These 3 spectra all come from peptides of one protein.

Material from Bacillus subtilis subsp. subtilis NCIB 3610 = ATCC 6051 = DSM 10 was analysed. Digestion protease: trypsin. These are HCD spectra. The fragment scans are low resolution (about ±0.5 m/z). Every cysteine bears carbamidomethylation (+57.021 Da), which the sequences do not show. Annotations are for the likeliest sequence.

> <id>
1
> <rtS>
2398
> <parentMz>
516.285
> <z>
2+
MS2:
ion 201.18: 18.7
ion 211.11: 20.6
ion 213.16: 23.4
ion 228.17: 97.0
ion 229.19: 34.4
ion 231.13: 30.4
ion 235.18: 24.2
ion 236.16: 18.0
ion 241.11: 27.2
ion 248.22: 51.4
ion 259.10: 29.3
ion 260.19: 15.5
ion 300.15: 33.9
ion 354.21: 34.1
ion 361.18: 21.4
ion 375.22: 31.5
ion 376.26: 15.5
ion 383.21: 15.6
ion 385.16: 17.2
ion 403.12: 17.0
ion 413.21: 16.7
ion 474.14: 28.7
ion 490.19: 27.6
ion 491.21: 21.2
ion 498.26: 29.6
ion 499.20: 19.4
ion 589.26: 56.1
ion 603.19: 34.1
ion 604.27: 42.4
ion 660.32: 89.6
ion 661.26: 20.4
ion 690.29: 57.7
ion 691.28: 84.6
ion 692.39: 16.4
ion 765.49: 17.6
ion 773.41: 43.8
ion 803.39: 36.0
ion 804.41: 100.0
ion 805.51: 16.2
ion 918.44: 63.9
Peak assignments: 231.13 a2 | 241.11 b2-H2O | 248.22 y2 | 259.10 b2 | 354.21 b3-H2O | 361.18 y3 | 474.14 y4 | 589.26 y5 | 660.32 y6 | 661.26 y6 isotope | 773.41 y7
Peptide: EELADLITK [99%]

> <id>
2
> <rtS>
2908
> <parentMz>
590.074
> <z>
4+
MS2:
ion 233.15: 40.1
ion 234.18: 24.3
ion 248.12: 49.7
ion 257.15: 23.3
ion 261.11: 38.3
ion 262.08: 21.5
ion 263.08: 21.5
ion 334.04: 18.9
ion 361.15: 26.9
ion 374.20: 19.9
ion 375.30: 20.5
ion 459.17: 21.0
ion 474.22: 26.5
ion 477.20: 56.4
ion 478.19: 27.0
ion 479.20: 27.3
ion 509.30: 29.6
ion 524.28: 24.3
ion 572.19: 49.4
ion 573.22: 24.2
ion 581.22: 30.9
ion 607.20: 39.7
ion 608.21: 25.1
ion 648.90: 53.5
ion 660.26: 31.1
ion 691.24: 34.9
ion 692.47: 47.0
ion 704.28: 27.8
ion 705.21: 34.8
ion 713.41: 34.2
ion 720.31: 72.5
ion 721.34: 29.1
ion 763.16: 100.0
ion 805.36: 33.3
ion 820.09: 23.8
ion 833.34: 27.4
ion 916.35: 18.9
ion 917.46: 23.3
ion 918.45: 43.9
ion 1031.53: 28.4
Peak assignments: 248.12 y2 | 361.15 y3 | 474.22 y4 | 607.20 b4 | 648.90 y11 2+ | 660.26 y6 | 704.28 y12-H2O 2+ or b17 3+ | 713.41 y12 2+ | 720.31 b5 | 721.34 b5 isotope | 763.16 y13 2+ | 833.34 b6 | 1031.53 y9
Peptide: KWYELIVEHKEELADLITK [99%]

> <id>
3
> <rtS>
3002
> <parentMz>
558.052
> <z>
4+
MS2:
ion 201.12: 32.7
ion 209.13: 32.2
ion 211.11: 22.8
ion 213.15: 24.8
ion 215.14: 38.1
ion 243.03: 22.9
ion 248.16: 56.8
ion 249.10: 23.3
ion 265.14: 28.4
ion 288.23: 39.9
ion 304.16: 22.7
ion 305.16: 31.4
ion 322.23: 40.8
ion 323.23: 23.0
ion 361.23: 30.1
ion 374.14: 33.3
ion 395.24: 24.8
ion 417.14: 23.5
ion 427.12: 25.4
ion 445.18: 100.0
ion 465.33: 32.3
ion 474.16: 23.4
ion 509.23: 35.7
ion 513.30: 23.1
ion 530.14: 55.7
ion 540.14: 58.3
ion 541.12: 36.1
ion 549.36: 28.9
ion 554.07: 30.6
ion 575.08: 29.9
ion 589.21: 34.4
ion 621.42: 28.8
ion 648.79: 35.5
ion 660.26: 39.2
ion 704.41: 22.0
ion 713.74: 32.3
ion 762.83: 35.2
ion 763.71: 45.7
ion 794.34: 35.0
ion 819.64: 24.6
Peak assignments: 248.16 y2 | 322.23 a2 | 361.23 y3 | 474.16 y4 | 509.23 y13 3+ | 589.21 y5 | 648.79 y11 2+ | 660.26 y6 | 704.41 y12-H2O 2+ | 713.74 y12 2+ | 762.83 y13 2+ | 819.64 y14 2+
Peptide: WYELIVEHKEELADLITK [99%]

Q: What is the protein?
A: Succinate-semialdehyde dehydrogenase [NADP(+)] (gabD, P94428).

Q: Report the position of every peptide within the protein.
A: KWYELIVEHKEELADLITK (55-73), WYELIVEHKEELADLITK (56-73), EELADLITK (65-73).

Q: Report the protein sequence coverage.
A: Sequence coverage is 4% (19 of 462 residues).